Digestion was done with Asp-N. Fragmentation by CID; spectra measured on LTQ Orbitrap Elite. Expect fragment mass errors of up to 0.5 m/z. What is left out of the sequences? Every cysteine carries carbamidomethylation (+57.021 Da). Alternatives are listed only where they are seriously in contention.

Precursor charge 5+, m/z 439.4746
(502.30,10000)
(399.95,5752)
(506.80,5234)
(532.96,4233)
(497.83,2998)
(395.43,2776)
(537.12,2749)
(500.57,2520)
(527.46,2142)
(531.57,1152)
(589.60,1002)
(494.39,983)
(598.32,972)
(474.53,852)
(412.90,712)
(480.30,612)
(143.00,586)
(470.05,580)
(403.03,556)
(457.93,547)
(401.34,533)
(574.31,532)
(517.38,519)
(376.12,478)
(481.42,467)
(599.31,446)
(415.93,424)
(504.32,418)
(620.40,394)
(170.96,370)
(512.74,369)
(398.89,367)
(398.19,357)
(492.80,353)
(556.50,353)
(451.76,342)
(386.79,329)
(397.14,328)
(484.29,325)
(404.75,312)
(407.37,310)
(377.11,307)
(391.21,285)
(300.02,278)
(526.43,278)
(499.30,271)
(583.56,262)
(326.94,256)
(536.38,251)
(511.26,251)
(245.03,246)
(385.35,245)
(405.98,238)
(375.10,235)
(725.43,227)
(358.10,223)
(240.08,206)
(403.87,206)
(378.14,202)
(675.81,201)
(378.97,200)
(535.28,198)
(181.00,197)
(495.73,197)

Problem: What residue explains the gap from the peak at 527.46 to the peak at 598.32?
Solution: Gap 70.86: alanine (A), residue mass 71.04.

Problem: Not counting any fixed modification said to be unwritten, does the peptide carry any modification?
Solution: No.

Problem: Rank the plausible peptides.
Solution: AVEKVAPGAAKVTKAAVKAGAKK (firm)

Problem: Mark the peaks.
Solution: 474.53 = y(5); 500.57 = y(16)^3; 527.46 = b(5); 531.57 = b(17)^3; 532.96 = y(17)^3; 537.12 = y(11)^2; 589.60 = y(19)^3; 598.32 = b(6); 599.31 = b(6)+i